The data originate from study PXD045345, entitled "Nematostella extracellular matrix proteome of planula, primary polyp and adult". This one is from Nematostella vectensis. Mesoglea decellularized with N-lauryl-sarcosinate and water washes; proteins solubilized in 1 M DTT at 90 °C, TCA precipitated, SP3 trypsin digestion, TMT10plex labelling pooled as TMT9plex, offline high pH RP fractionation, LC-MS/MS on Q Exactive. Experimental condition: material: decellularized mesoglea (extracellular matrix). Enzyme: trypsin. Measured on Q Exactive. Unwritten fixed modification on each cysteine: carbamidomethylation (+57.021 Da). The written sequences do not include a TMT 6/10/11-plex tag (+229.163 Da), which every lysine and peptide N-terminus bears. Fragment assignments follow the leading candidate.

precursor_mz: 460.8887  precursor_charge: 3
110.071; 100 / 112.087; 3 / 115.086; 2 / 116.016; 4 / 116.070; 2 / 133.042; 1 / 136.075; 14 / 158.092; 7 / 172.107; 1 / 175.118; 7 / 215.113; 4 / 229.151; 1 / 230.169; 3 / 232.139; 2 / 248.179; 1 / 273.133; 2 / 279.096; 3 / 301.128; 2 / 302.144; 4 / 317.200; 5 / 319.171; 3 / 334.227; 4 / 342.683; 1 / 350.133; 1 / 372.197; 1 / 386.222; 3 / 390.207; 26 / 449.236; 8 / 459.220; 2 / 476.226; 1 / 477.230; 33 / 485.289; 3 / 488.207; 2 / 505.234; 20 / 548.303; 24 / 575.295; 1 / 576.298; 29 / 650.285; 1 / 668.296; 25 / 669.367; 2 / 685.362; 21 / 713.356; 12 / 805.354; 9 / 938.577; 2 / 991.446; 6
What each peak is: y1 +R at 175.118, y2 +G at 232.139, y3 +S at 319.171, y4 +A at 390.207, y5 +D at 505.234, y6 +Y at 668.296, y7 +H at 805.354, b1 +S at 317.200, b2 +C at 477.230, b3 +V at 576.298, b4 +H at 713.356, b6 +YD at 991.446, y1-17 at 158.092, y2-17 at 215.113, y3-17 at 302.144, y4-18 at 372.197, y5-17 at 488.207, y6-18 at 650.285, b2-18 at 459.220, a2 at 449.236, a3 at 548.303, a4 at 685.362, int(HY-28) at 273.133, int(YD) at 279.096, int(HY) at 301.128, int(YDA) at 350.133, imm. H at 110.071, imm. R-17 at 112.087, imm. C(cam) at 133.042, imm. Y at 136.075, cleaved tag at 230.169
Best match: SCVHYDASGR
Estimated confidence: confident, 99%
Modifications: only the fixed ones
Formula: C54[13C]4H90N17[15N]O19S
Precursor mass error: -0.9 ppm
Share of listed intensity explained: 93%
Bond coverage: 9 of 9
Taxon: Nematostella vectensis
Order not fixed by the main ion series: none